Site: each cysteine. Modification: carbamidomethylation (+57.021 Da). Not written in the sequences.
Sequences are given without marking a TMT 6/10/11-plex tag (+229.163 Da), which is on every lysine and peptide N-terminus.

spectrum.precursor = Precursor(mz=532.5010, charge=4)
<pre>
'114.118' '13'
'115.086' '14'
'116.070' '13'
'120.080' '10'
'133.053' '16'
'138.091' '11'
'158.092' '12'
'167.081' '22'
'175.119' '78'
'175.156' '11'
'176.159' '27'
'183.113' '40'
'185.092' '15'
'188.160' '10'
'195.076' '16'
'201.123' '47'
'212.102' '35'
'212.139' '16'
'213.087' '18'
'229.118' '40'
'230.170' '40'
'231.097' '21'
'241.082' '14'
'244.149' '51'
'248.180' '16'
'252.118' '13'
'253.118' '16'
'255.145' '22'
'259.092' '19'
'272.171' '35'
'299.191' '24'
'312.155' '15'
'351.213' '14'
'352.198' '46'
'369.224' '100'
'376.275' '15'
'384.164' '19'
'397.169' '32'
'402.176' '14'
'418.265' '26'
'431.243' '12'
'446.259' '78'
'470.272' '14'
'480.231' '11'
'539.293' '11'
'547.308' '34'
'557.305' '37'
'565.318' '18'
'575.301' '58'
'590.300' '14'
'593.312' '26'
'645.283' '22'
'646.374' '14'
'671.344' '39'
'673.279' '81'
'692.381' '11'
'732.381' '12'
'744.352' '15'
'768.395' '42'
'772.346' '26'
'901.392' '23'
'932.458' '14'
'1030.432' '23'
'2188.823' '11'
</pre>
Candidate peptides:
- S(+79.97)FEVEEVETPNSTPPR (secure)
Mods: phosphorylation on S1
Elemental formula: C86[13C]4H141N21[15N]O35P
Monoisotopic mass: 2125.9772 Da
Precursor mass error: -1.1 ppm
Matched intensity: 64%
Cleavages seen: 12 of 15
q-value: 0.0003
Protein's organism: Homo sapiens
Fragment annotation: 120.080 Imm-F; 158.092 y1-NH3; 175.119 y1; 201.123 internal-EV-CO; 212.102 internal-PN; 213.087 internal-ET-H2O; 229.118 internal-EV; 230.170 intact tag; 231.097 internal-ET; 241.082 internal-EE-H2O; 255.145 y2-NH3; 259.092 internal-EE; 272.171 y2; 351.213 y3-H2O; 352.198 y3-NH3; 369.224 y3; 397.169 b1; 446.259 b2-H3PO4; 470.272 y4; 539.293 y5-H2O; 557.305 y5; 575.301 b3-H3PO4; 645.283 a3; 671.344 y6; 673.279 b3; 744.352 a4; 768.395 y7; 772.346 b4; 901.392 b5; 932.458 b6-H3PO4; 1030.432 b6

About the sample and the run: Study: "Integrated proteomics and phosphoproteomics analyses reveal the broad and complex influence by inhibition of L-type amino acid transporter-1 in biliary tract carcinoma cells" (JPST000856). Source organism: Homo sapiens. The sample: strain: KKU-213; material: biliary tract cancer cells; extract: IMAC phosphopeptide enrichment. The proteins underwent trypsin digestion. Measurements were performed with Q Exactive as the instrument.